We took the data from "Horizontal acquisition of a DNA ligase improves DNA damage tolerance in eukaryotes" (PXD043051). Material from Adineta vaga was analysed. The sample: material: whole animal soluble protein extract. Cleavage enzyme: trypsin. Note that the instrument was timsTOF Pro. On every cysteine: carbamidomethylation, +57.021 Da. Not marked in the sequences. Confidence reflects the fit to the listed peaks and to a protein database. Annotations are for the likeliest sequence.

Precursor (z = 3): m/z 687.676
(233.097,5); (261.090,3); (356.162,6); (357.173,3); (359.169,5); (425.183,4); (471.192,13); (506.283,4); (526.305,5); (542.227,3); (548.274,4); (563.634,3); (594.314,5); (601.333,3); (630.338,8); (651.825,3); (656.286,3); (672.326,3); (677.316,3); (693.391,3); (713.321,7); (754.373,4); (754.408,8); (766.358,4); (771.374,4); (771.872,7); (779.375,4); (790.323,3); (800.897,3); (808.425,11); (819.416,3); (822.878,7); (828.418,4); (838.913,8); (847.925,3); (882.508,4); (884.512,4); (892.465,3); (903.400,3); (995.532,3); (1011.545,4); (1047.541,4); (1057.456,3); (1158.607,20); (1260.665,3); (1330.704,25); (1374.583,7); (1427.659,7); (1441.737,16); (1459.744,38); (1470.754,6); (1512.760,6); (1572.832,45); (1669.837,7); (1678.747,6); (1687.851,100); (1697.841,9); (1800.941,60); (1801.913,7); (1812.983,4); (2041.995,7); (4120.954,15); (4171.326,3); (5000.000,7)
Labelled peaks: 526.305 y4, 754.408 y6, 882.508 y7, 1011.545 y8, 506.283 y8++, 1158.607 y9, 630.338 y10++, 1330.704 y11, 1459.744 y12, 1572.832 y13, 1687.851 y14, 1800.941 y15, 261.090 b2, 903.400 b8, 1441.737 y12-H2O, 1669.837 y14-H2O, 892.465 y15-NH3++, 356.162 b3-H2O, 471.192 b4-H2O, 713.321 b6-H2O, 233.097 a2
Putative IDs:
  EMIDLEATFEKLDHELK (near certain, 99%)
Mods: none
Cleavages seen: 11 of 16
Precursor neutral mass: 2060.006 Da
Order not shown by the fragments: E1-M2, L12-D13, H14-K17